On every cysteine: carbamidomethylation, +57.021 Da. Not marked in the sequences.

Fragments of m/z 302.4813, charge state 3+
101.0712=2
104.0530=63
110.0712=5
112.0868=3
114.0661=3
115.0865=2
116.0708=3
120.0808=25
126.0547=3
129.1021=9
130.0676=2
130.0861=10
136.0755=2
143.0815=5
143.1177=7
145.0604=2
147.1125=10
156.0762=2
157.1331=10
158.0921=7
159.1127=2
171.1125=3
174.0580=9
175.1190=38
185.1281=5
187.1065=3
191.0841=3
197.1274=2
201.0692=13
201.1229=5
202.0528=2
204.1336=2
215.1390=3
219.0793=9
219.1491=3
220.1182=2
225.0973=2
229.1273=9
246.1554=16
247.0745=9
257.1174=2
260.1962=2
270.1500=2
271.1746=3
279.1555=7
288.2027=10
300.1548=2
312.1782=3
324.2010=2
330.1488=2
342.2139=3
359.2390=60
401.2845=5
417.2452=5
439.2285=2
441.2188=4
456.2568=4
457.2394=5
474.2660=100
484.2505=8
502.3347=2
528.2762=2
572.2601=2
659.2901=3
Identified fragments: 175.1190 is y1, 312.1782 is y2, 441.2188 is y3, 572.2601 is y4, 659.2901 is y5, 330.1488 is y5++, 158.0921 is y1-NH3, 219.1491 is a2, 104.0530 is imm(M), 110.0712 is imm(H), 112.0868 is imm(R-NH3), 120.0808 is imm(F)
Possible identities:
1. FVSMEHR, 80%
2. WNMDALR, 15%
More than one peptide fits the precursor and some of the fragments.
Neutral mass: 904.422 Da

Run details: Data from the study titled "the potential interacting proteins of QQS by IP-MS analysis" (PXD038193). Species sampled: Arabidopsis thaliana. The sample: material: anthers; time: flower stage 12-15; genotype: wild type; extract: anti-FLAG immunoprecipitation. The digestion used trypsin. Tandem mass spectra were obtained on LTQ by means of HCD fragmentation.